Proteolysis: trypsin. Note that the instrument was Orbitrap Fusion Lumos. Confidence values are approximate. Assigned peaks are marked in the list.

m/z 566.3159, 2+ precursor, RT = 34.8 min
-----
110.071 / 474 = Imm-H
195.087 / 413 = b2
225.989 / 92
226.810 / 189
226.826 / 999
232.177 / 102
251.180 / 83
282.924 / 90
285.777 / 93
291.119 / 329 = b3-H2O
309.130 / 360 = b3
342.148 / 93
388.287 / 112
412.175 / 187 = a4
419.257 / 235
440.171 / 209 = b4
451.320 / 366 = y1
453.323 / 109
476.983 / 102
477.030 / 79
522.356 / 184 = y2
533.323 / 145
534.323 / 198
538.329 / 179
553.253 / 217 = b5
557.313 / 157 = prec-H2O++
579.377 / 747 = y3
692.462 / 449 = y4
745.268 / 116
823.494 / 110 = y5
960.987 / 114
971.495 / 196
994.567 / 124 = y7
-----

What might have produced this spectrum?
HGNMLGAK(tmtpro), probability 0.99

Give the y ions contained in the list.
y1, y2, y3, y4, y5 and y7.